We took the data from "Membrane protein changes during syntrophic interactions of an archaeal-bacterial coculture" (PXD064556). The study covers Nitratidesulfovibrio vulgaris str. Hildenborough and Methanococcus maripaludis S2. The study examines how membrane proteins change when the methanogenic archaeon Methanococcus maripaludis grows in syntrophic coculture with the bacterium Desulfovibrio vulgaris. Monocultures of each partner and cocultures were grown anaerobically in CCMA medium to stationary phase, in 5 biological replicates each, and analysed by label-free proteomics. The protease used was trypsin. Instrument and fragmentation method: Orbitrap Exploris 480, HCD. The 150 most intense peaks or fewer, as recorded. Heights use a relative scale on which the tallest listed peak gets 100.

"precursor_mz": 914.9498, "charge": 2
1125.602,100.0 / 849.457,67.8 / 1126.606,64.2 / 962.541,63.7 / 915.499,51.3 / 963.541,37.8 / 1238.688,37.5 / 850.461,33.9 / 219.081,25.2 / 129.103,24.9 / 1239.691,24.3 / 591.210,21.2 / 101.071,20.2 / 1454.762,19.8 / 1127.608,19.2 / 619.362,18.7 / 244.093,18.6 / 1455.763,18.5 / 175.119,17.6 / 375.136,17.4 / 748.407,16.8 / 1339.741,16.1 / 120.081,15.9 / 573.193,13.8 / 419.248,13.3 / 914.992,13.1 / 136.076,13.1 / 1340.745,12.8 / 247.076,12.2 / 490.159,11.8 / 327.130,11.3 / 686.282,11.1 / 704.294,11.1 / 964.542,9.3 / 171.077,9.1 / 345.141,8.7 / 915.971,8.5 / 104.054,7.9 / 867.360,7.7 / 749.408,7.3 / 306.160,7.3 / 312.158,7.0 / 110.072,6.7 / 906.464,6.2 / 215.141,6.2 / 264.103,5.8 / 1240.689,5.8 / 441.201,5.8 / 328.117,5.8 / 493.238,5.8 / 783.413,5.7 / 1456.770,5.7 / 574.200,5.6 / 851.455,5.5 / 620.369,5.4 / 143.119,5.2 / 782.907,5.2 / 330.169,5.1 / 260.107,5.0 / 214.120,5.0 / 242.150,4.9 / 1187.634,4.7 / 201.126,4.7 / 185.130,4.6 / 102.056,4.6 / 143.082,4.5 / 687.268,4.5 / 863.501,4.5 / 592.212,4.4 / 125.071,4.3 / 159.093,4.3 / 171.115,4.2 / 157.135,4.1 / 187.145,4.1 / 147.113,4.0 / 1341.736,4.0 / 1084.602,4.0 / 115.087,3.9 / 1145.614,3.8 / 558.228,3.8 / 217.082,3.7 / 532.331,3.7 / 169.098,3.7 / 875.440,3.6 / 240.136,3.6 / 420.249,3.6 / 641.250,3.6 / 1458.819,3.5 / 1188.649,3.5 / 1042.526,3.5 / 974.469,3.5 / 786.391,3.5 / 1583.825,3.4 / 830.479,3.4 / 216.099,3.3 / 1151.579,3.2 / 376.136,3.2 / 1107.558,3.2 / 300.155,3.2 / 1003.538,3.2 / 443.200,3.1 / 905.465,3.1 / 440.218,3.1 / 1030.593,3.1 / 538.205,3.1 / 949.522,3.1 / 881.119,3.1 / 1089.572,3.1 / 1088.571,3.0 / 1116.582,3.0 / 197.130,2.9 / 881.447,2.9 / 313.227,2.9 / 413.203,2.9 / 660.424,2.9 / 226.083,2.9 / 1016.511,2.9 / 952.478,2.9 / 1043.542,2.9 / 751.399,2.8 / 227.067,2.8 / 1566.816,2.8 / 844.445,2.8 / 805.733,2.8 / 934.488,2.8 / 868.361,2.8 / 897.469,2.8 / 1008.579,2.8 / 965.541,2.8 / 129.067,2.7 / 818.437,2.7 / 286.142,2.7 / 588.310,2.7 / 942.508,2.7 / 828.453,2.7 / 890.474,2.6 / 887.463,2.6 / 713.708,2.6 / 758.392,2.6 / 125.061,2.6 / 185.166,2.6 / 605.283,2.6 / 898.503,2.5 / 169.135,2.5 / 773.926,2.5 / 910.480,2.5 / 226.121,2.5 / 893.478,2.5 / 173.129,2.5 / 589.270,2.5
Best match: DMQDTLYITESILMR
Certainty: near certain
Modified residues: none
Chemical formula: C78H129N19O27S2
Calculated monoisotopic mass: 1827.8747 Da
Share of listed intensity explained: 69%
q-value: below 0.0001
Taxon: Nitratidesulfovibrio vulgaris
Order not fixed by the main ion series: D1-M2
Annotated peaks: 175.119 = y1; 306.160 = y2; 419.248 = y3; 532.331 = y4; 619.362 = y5; 748.407 = y6; 849.457 = y7; 962.541 = y8; 1125.602 = y9; 1238.688 = y10; 1339.741 = y11; 1454.762 = y12; 247.076 = b2; 375.136 = b3; 490.159 = b4; 591.210 = b5; 704.294 = b6; 867.360 = b7; 782.907 = y13-18^2+; 573.193 = b5-18; 686.282 = b6-18; 687.268 = b6-17; 219.081 = a2; 173.129 = SI-28 internal; 187.145 = TL-28 internal; 197.130 = TL-18 internal; 201.126 = SI internal; 215.141 = TL internal; 216.099 = QD-28 internal; 217.082 = DT internal; 244.093 = QD internal; 260.107 = MQ internal; 312.158 = DTL-18 internal; 327.130 = QDT-18 internal; 330.169 = DTL internal; 345.141 = QDT internal; 101.071 = imm(Q); 102.056 = imm(E); 104.054 = imm(M); 136.076 = imm(Y); 376.136 = b3 13C; 420.249 = y3 13C; 574.200 = b5-18 13C; 592.212 = b5 13C; 620.369 = y5 13C; 749.408 = y6 13C; 783.413 = y13-18^2+ 13C; 850.461 = y7 13C; 868.361 = b7 13C; 963.541 = y8 13C; 964.542 = y8 13C2; 965.541 = y8 13C3; 1126.606 = y9 13C; 1127.608 = y9 13C2; 1239.691 = y10 13C; 1240.689 = y10 13C2; 1340.745 = y11 13C; 1341.736 = y11 13C2; 1455.763 = y12 13C; 1456.770 = y12 13C2